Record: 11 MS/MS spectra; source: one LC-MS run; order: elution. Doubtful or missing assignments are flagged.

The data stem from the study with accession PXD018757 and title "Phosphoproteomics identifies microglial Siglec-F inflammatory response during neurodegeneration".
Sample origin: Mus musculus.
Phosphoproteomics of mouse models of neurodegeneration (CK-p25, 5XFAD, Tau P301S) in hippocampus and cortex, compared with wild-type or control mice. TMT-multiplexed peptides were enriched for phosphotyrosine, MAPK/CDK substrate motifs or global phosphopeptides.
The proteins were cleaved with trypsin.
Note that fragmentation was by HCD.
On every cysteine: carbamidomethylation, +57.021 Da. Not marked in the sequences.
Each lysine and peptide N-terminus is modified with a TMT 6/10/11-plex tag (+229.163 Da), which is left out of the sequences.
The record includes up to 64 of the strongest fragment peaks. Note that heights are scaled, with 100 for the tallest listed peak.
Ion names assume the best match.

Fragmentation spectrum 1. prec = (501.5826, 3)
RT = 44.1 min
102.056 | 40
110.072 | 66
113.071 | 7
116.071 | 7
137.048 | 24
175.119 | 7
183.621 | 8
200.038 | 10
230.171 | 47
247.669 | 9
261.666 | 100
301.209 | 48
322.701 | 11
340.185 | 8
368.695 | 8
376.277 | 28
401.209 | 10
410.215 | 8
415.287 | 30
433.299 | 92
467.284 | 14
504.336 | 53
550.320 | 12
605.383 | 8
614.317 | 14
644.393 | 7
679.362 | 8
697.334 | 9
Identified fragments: 376.277 y1, 433.299 y2, 504.336 y3, 605.383 y4, 301.209 b1, 415.287 y2-H2O, 644.393 y5-H2O, 322.701 y5-H2O++, 467.284 b3-H3PO4, 614.317 b4-H3PO4, 102.056 immonium E, 230.171 intact tag
Match: APS(+79.97)M(+15.99)EGTAGK, probable; alternatively APSM(+15.99)EGT(+79.97)AGK, unlikely
Same sequence; the site is what is uncertain.

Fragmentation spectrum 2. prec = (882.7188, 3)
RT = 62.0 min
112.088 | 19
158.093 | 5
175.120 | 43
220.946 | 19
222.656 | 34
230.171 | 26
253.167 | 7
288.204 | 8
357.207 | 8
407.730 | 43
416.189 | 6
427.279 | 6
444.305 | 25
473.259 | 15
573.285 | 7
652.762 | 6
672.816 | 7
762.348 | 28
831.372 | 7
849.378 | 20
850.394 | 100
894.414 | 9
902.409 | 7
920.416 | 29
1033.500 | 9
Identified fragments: 175.120 y1, 444.305 y3, 222.656 y3++, 357.207 y6++, 407.730 y7++, 573.285 y10++, 473.259 b2, 762.348 b5, 849.378 b6, 920.416 b7, 1033.500 b8, 158.093 y1-NH3, 427.279 y3-NH3, 850.394 y16-H3PO4++, 831.372 b6-H2O, 902.409 b7-H2O, 112.088 immonium R-NH3, 230.171 intact tag
Match: NESSDSALGDS(+79.97)ESEDTGPDIRR, possible; alternatively NESSDSALGDSES(+79.97)EDTGPDIRR, unlikely; alternatively NESSDSALGDSESEDT(+79.97)GPDIRR, unlikely
Same sequence; the site is what is uncertain.

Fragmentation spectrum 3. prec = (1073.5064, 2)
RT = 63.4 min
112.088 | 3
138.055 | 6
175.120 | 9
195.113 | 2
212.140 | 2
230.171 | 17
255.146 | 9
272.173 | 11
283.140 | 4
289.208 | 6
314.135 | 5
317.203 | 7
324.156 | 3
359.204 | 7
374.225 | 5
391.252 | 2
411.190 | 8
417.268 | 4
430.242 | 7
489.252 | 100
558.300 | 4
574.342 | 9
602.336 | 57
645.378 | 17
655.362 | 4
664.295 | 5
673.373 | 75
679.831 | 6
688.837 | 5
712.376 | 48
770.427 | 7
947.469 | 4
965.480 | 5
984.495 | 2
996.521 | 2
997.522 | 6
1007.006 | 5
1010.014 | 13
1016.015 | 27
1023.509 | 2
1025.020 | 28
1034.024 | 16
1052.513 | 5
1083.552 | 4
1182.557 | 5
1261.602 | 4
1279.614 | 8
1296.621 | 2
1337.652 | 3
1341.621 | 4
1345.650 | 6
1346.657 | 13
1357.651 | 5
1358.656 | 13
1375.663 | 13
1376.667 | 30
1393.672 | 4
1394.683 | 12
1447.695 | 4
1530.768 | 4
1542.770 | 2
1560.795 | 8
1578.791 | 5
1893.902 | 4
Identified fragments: 175.120 y1, 272.173 y2, 359.204 y3, 430.242 y4, 558.300 y5, 712.376 y7, 317.203 b1, 374.225 b2, 489.252 b3, 602.336 b4, 673.373 b5, 770.427 b6, 996.521 b8, 1083.552 b9, 255.146 y2-NH3, 965.480 y10-H3PO4, 1052.513 y11-H3PO4, 1375.663 y14-H3PO4, 655.362 b5-H2O, 289.208 a1, 574.342 a4, 645.378 a5, 195.113 internal PP, 283.140 internal PGQ, 314.135 internal PES, 324.156 internal PPE, 411.190 internal PPES, 112.088 immonium R-NH3, 230.171 intact tag
Match: SGDLAPPESPSS(+79.97)PGQASPR, probable; alternatively SGDLAPPESPS(+79.97)SPGQASPR, unlikely
Same sequence; the site is what is uncertain.

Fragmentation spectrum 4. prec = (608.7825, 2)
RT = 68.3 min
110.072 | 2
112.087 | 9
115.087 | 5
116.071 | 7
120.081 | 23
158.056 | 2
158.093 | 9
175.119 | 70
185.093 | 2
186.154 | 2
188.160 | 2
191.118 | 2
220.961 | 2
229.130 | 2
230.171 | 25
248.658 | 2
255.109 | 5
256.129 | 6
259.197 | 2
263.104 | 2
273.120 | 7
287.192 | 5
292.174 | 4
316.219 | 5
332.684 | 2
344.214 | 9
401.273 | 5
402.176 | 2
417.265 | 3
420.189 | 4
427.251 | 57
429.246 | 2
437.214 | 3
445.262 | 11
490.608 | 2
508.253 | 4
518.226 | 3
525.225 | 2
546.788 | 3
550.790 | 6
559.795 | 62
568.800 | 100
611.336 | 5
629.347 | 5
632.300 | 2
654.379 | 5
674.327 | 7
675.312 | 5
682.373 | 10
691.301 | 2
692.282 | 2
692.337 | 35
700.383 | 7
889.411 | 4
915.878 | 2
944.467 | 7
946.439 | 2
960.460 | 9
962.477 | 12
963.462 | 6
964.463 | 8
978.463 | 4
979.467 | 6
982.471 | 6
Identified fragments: 175.119 y1, 437.214 y3, 508.253 y4, 692.337 y6, 287.192 b1, 344.214 b2, 525.225 b3, 158.093 y1-NH3, 273.120 y2-NH3, 420.189 y3-NH3, 674.327 y6-H2O, 675.312 y6-NH3, 427.251 b3-H3PO4, 611.336 b5-H3PO4, 691.301 b5-H2O, 682.373 b6-H3PO4, 944.467 b8-H3PO4, 259.197 a1, 316.219 a2, 559.795 prec-H3PO4++, 185.093 internal PS, 256.129 internal PSA, 263.104 internal FD, 518.226 internal PSAFD, 112.087 immonium R-NH3, 120.081 immonium F, 230.171 intact tag
Match: GGT(+79.97)PSAFDR, confident

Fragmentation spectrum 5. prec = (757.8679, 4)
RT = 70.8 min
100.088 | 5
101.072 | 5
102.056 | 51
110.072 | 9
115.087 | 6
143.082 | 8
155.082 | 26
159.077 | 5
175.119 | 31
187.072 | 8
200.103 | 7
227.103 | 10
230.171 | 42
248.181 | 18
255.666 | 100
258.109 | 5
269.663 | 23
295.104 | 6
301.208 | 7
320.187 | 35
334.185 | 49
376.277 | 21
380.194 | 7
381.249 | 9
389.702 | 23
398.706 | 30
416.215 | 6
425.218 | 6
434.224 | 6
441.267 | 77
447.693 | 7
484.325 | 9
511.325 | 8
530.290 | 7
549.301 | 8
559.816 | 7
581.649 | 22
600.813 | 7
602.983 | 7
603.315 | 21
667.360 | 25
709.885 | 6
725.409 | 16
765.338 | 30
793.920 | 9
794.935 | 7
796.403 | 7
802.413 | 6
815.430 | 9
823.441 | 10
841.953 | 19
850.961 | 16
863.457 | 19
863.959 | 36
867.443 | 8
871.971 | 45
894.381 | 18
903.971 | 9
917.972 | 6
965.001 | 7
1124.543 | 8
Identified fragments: 175.119 y1, 484.325 y4, 511.325 y9++, 903.971 y16++, 602.983 y16+++, 301.208 b1, 765.338 b5, 894.381 b6, 871.971 y16-CH4SO++, 441.267 b3-H3PO4, 667.360 b5-H3PO4, 796.403 b6-H3PO4, 867.443 b7-H3PO4, 1124.543 b10-H3PO4, 200.103 internal AAG, 258.109 internal AGE, 102.056 immonium E, 230.171 intact tag
Match: AAS(+79.97)PEEAAGEPGPEEM(+15.99)EAGRPRPVLR, probable

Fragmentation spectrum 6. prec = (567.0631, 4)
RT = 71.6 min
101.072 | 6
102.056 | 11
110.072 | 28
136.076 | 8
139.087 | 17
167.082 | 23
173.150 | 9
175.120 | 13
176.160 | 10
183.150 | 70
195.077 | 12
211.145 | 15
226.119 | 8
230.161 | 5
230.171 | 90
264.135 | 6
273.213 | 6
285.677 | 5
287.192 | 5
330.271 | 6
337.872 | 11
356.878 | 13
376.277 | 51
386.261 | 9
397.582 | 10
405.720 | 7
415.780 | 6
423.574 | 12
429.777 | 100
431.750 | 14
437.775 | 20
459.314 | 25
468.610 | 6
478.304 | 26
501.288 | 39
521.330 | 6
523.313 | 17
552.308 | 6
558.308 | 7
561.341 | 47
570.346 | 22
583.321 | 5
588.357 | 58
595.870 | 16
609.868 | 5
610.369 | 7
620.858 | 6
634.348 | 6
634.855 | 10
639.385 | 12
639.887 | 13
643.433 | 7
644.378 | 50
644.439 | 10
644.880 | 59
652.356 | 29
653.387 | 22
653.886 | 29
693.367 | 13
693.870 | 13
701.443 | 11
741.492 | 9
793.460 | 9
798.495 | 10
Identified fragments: 376.277 y1, 523.313 y2, 652.356 y3, 431.750 y5++, 287.192 b1, 386.261 b2, 501.288 b3, 429.777 b4++, 478.304 b5++, 459.314 y2-CH4SO, 588.357 y3-CH4SO, 634.348 y3-H2O, 701.443 y4-CH4SO, 798.495 y5-CH4SO, 558.308 y8-H3PO4++, 561.341 b7-H3PO4++, 609.868 b8-H3PO4++, 653.387 b9-H3PO4++, 693.367 b9-H2O++, 570.346 internal DKP, 102.056 immonium E, 230.171 intact tag, 610.369 b8-H3PO4++ isotope, 653.886 b9-H3PO4++ isotope, 693.870 b9-H2O++ isotope
Match: GVDKPPS(+79.97)PSPIEM(+15.99)K, probable; alternatively GVDKPPSPS(+79.97)PIEM(+15.99)K, unlikely
Same sequence; the site is what is uncertain.

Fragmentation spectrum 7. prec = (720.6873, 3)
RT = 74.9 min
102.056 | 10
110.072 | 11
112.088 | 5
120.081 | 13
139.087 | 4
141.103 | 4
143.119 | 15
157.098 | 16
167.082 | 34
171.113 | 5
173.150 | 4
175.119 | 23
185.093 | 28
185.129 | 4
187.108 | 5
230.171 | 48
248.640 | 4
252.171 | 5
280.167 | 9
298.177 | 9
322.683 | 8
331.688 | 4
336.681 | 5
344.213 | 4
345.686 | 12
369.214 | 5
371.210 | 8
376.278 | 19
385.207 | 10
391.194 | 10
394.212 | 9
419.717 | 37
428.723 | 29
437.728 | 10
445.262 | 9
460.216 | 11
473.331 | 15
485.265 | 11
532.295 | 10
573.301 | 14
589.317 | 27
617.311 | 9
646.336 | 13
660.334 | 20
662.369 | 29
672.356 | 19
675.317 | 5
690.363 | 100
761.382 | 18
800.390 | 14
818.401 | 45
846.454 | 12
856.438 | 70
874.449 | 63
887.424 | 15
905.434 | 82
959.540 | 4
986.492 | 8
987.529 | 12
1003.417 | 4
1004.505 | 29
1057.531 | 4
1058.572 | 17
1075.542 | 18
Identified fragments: 175.119 y1, 391.194 y3, 1003.417 y9, 344.213 b1, 445.262 b2, 532.295 b3, 589.317 b4, 690.363 b5, 874.449 b7, 987.529 b8, 1058.572 b9, 460.216 y4-H3PO4, 573.301 y5-H3PO4, 660.334 y6-H3PO4, 761.382 y7-H3PO4, 818.401 y8-H3PO4, 905.434 y9-H3PO4, 1004.505 y10-H3PO4, 1075.542 y11-H3PO4, 672.356 b5-H2O, 856.438 b7-H2O, 662.369 a5, 846.454 a7, 959.540 a8, 143.119 internal AV-CO, 157.098 internal PS-CO, 167.082 internal PS-H2O, 171.113 internal AV, 185.093 internal PS, 185.129 internal IA, 187.108 internal VS, 280.167 internal PSI-H2O, 298.177 internal PSI, 369.214 internal PSIA, 102.056 immonium E, 112.088 immonium R-NH3, 230.171 intact tag
Match: NTSGTPSIAVSGTSLS(+79.97)SER, probable; alternatively NTSGTPSIAVSGTSLSS(+79.97)ER, unlikely
Same sequence; the site is what is uncertain.

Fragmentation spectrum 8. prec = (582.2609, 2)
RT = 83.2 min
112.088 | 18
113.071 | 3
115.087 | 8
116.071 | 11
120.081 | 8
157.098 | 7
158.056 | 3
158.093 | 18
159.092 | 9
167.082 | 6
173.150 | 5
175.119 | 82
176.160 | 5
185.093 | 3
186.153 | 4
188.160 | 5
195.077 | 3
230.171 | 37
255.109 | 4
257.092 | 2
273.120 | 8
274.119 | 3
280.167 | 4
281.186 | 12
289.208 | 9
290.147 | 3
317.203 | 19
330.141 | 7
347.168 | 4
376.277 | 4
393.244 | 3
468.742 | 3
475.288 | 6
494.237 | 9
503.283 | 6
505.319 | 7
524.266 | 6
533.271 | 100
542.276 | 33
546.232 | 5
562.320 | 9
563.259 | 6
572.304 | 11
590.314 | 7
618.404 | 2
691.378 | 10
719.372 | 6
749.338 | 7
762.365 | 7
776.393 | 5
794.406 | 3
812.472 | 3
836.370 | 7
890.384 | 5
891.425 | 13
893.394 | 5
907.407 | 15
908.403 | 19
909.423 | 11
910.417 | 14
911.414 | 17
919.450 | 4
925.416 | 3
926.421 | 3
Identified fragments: 175.119 y1, 290.147 y2, 347.168 y3, 494.237 y4, 317.203 b1, 503.283 b2, 158.093 y1-NH3, 273.120 y2-NH3, 330.141 y3-NH3, 563.259 y5-H3PO4, 749.338 y6-H3PO4, 572.304 b3-H3PO4, 719.372 b4-H3PO4, 776.393 b5-H3PO4, 891.425 b6-H3PO4, 289.208 a1, 475.288 a2, 533.271 prec-H3PO4++, 112.088 immonium R-NH3, 120.081 immonium F, 159.092 immonium W, 230.171 intact tag
Match: SWS(+79.97)FGDR, confident

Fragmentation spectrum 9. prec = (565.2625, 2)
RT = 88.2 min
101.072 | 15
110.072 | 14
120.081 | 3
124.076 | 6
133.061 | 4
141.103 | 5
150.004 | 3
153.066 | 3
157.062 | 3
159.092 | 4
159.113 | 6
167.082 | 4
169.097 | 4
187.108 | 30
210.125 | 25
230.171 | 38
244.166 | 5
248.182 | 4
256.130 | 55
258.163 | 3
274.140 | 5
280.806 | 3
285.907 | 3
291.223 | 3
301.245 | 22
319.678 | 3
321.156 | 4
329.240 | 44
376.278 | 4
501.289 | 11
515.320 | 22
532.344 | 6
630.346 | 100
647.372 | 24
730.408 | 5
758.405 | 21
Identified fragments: 329.240 b1, 515.320 b2, 630.346 b3, 758.405 b4, 187.108 y2-H3PO4, 274.140 y3-H3PO4, 301.245 a1, 730.408 a4, 101.072 immonium Q, 159.092 immonium W, 230.171 intact tag
Match: VWDQSS(+79.97)V, likely; alternatively VWDQS(+79.97)SV, unlikely
Same sequence; the site is what is uncertain.

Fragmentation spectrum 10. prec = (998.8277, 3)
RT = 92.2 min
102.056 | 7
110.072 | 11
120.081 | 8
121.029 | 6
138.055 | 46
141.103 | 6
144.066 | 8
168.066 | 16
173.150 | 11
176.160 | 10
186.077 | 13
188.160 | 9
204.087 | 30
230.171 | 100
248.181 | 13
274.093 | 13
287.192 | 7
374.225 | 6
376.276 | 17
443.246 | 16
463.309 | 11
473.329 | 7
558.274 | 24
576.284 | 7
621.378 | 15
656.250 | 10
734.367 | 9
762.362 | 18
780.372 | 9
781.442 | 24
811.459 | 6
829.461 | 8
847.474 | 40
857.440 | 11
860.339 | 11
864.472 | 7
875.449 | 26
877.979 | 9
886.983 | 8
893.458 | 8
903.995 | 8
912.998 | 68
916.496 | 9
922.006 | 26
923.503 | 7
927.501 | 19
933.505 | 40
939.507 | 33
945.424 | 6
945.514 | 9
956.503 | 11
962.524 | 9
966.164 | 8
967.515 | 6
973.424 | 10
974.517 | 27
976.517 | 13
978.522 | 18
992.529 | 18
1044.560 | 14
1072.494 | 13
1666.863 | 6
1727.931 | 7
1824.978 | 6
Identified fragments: 376.276 y1, 463.309 y2, 621.378 y4, 847.474 y6, 287.192 b1, 374.225 b2, 656.250 b4, 860.339 b6, 973.424 b7, 1072.494 b8, 829.461 y6-H2O, 916.496 y7-H3PO4, 1044.560 y9-H3PO4, 1727.931 y13-H3PO4, 864.472 y13-H3PO4++, 1824.978 y14-H3PO4, 912.998 y14-H3PO4++, 962.524 y15-H3PO4++, 443.246 b3-H3PO4, 558.274 b4-H3PO4, 762.362 b6-H3PO4, 875.449 b7-H3PO4, 974.517 b8-H3PO4, 877.979 b13-H3PO4++, 945.424 a7, 966.164 prec-H3PO4+++, 781.442 internal PPNKD, 102.056 immonium E, 120.081 immonium F, 230.171 intact tag
Match: GSS(+79.97)DGFIVPPNKDGAS(+79.97)PEGTSK, probable

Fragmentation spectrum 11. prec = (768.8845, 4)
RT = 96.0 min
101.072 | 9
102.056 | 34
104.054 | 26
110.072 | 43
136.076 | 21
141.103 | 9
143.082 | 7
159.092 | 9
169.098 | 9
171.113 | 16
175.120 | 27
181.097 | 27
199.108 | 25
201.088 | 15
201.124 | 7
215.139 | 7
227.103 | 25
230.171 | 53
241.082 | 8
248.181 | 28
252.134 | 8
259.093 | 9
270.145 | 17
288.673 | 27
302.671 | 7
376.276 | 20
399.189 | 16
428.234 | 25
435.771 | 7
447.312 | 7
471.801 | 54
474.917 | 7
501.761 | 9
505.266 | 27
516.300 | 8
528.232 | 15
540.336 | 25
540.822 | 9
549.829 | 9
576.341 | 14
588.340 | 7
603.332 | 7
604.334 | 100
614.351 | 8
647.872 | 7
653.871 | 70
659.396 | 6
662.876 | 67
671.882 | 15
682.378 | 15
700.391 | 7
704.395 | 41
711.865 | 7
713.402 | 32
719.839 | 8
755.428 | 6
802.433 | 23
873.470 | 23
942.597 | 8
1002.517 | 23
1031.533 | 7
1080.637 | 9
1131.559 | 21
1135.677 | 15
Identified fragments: 175.120 y1, 942.597 y6, 471.801 y6++, 711.865 y10++, 474.917 y10+++, 505.266 b2, 604.334 b3, 802.433 b5, 873.470 b6, 1002.517 b7, 1131.559 b8, 549.829 y8-H3PO4++, 614.351 y9-H3PO4++, 662.876 y10-H3PO4++, 713.402 y11-H3PO4++, 540.336 b3-CH4SO, 576.341 a3, 252.134 internal PTA-H2O, 270.145 internal PTA, 399.189 internal PTAE, 528.232 internal PTAEE, 101.072 immonium Q, 102.056 immonium E, 104.054 immonium M, 230.171 intact tag
Match: M(+15.99)QVPTAEEMSSLTPESS(+79.97)PELAKR, likely; alternatively M(+15.99)QVPTAEEMSSLTPES(+79.97)SPELAKR, unlikely
Same sequence; the site is what is uncertain.